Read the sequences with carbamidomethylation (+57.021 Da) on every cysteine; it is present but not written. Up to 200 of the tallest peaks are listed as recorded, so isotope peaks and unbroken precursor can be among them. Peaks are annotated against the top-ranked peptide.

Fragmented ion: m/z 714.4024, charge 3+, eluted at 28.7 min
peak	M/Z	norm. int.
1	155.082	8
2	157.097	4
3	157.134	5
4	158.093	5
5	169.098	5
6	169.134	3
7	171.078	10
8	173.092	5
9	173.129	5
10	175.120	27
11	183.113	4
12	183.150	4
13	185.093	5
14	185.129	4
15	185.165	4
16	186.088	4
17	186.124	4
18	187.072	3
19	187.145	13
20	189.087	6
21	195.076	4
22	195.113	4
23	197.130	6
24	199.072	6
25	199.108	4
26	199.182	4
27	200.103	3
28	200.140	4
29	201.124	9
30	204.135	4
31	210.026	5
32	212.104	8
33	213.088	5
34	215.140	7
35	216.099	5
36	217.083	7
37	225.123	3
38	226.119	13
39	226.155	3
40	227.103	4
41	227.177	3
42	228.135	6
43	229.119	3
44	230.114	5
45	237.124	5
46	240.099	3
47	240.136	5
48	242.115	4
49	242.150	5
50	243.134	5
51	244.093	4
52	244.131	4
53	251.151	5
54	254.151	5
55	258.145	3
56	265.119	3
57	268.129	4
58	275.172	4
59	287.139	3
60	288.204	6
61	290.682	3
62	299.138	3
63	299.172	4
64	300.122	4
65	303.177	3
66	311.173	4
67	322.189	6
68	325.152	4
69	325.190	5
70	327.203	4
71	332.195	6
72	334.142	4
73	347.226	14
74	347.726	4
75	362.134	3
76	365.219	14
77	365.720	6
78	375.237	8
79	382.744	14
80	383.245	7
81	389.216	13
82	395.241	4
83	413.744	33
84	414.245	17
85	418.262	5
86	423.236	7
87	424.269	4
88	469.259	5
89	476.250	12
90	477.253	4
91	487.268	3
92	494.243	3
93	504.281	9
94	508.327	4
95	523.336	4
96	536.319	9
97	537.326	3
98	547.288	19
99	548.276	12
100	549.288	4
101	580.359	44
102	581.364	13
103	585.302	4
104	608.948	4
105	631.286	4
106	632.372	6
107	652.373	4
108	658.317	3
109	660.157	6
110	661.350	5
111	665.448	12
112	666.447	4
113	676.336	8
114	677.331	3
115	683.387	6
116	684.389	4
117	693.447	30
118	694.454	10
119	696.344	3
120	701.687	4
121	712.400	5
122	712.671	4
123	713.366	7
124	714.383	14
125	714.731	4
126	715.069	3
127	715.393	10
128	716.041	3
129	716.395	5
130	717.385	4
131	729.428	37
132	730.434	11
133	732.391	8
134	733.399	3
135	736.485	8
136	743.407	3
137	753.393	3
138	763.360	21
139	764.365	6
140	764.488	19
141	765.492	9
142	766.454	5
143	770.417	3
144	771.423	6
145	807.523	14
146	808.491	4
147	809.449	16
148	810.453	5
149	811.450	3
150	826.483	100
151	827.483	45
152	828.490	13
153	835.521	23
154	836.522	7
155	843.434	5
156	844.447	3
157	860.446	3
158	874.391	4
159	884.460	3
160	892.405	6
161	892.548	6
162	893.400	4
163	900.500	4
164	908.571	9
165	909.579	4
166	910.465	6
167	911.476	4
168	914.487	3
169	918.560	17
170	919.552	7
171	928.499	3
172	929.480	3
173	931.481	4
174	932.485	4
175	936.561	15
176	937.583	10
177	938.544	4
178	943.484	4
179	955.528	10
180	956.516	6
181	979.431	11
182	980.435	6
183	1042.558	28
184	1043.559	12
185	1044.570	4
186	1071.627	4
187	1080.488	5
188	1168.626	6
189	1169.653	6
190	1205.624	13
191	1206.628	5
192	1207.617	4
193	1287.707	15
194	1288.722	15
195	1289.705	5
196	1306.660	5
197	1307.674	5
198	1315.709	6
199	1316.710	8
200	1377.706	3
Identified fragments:
175.120 → y1
375.237 → y3
504.281 → y4
632.372 → y5
729.428 → y6
365.219 → y6++
826.483 → y7
413.744 → y7++
955.528 → y8
1042.558 → y9
1205.624 → y10
1306.660 → y11
1377.706 → y12
424.269 → b4
523.336 → b5
580.359 → b6
290.682 → b6++
693.447 → b7
347.226 → b7++
764.488 → b8
382.744 → b8++
835.521 → b9
418.262 → b9++
936.561 → b10
1315.709 → b13
158.093 → y1-NH3
244.131 → y4-NH3++
712.400 → y6-NH3
809.449 → y7-NH3
469.259 → y8-H2O++
918.560 → b10-H2O
665.448 → a7
736.485 → a8
807.523 → a9
908.571 → a10
1287.707 → a13
155.082 → internal-AT-H2O
157.097 → internal-VG
157.134 → internal-IA-CO
169.098 → internal-PA
169.134 → internal-VP-CO
173.092 → internal-AT
173.129 → internal-TV-CO
183.113 → internal-TV-H2O
185.129 → internal-IA
189.087 → internal-SE-CO
195.113 → internal-PP
197.130 → internal-VP
199.072 → internal-SE-H2O
199.108 → internal-EP-CO
201.124 → internal-TV
217.083 → internal-SE
226.155 → internal-PK
227.103 → internal-EP
228.135 → internal-AVG
237.124 → internal-TY-CO
240.136 → internal-KE-H2O
242.150 → internal-GIA
258.145 → internal-KE
265.119 → internal-TY
325.190 → internal-PAVG
652.373 → internal-PPKETV
347.726 → b7++ iso1
365.720 → y6++ iso1
383.245 → b8++ iso1
414.245 → y7++ iso1
581.364 → b6 iso1
666.447 → a7 iso1
694.454 → b7 iso1
730.434 → y6 iso1
765.492 → b8 iso1
810.453 → y7-NH3 iso1
811.450 → y7-NH3 iso2
827.483 → y7 iso1
828.490 → y7 iso2
836.522 → b9 iso1
909.579 → a10 iso1
1043.559 → y9 iso1
1044.570 → y9 iso2
1206.628 → y10 iso1
1307.674 → y11 iso1
1316.710 → b13 iso1
Best candidate: RVPAVGIAATYSEPPKETVR
Probability: 0.99
Modified residues: none | Chemical formula: C95H157N27O29 | Calculated monoisotopic mass: 2140.1641 Da | Precursor mass error: +9.9 ppm | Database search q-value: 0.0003

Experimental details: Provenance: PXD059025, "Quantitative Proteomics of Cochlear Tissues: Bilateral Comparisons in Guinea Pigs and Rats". The study covers Rattus norvegicus and Cavia porcellus. Proteolytic enzyme: trypsin. Run on Q Exactive, fragmented with HCD.